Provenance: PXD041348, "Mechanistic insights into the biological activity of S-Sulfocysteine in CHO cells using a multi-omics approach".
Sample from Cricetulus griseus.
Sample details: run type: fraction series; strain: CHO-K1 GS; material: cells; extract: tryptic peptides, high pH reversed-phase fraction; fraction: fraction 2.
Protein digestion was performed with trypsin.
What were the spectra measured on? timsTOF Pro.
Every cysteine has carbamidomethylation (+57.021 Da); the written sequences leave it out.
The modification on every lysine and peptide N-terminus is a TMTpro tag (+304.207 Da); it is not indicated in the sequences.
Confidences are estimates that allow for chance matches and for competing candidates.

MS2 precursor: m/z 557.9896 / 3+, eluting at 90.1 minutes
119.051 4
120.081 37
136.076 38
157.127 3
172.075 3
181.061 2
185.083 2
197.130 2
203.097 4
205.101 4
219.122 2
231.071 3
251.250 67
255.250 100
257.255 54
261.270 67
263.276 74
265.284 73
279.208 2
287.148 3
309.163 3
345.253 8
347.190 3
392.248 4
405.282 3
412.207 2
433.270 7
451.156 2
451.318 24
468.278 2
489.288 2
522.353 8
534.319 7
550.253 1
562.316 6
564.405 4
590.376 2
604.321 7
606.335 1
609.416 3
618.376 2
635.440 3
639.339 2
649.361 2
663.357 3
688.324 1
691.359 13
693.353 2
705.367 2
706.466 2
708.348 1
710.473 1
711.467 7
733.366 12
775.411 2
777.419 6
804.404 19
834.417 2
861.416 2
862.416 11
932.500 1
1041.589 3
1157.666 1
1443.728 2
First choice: QEENGVFIK
ID confidence: 0.99
Elemental formula: C63[13C]14H124N14[15N]4O22 | Precursor mass error: -1.1 ppm | Share of listed intensity explained: 16% | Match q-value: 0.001
Identified fragments:
- y1, 451.318
- y2, 564.405
- y3, 711.467
- b1, 433.270
- b2, 562.316
- b3, 691.359
- b5, 862.416
- a1, 405.282
- a2, 534.319
- a3, 663.357
- imm. F, 120.081
Likely interfering peptide: SPDEAYAIAK/3 at m/z 558.32, with y2 522.353, b3 604.321, y3 635.440, b4 733.366, b5 804.404